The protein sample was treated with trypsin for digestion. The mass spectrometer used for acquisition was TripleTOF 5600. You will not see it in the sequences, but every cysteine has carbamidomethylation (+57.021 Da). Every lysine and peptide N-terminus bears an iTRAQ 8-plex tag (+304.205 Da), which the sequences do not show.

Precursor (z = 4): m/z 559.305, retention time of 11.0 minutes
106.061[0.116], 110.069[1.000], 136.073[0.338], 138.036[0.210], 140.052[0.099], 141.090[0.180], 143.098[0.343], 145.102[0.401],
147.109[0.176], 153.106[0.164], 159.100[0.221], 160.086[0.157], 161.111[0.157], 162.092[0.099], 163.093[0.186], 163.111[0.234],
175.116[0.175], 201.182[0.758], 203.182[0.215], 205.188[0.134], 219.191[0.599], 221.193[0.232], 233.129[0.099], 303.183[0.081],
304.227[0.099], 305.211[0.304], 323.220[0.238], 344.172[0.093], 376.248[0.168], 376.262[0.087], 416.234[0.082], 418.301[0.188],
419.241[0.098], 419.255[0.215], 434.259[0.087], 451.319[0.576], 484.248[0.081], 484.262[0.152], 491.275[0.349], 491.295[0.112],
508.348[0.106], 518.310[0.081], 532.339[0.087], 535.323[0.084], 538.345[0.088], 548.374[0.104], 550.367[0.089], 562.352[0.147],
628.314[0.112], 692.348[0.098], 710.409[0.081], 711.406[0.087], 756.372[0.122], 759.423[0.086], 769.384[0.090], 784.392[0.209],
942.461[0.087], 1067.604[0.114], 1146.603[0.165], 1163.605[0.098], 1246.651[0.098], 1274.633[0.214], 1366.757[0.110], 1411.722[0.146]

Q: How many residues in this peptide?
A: Its length is 13 residues.

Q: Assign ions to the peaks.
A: 110.07 -> immonium H, 305.21 -> whole tag, 376.25 -> b1, 451.32 -> y1, 491.28 -> b2, 562.35 -> y2-NH3, 710.41 -> y3, 1146.60 -> b7, 1246.65 -> a8, 1274.63 -> b8, 1411.72 -> b9

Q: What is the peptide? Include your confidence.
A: AN(+0.98)LRPCEQHLMQK, probability 98%

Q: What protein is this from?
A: Conglutin-7 (Q6PSU2), residues 40 to 52 (other genes whose proteins hold it: 1).

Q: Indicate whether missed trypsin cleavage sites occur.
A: No site was missed.